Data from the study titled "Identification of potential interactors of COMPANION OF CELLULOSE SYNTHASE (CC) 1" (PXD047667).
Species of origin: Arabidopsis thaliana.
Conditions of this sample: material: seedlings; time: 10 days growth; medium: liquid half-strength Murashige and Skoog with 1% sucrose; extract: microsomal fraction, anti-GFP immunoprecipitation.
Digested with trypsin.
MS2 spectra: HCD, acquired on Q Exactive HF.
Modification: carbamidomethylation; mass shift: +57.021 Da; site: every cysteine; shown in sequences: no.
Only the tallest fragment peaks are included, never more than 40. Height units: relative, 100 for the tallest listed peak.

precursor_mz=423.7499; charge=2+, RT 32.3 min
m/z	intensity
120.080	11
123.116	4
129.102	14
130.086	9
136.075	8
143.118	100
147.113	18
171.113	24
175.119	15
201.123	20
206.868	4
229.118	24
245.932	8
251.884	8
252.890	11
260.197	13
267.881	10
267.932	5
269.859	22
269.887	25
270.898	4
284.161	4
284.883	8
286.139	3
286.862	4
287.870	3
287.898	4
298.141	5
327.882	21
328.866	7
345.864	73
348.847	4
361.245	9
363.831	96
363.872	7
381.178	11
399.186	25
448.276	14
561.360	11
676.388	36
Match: AVDISTIK
Probability correct: 0.99
PTMs: none; Elemental formula: C37H67N9O13; Calculated mass: 845.4858 Da; Precursor mass error: -0.7 ppm; Share of listed intensity explained: 36%; Bond coverage: 6 of 7; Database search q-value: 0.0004; Precursor neutral mass: 845.485 Da; Order not fixed by the main ion series: A1-V2
Peaks accounted for: a2 (143.118) | y6 (676.388) | b2 (171.113) | y1 (147.113) | y4 (448.276) | y1-H2O (129.102) | y2 (260.197) | y5 (561.360) | y1-NH3 (130.086) | y3 (361.245) | b3 (286.139)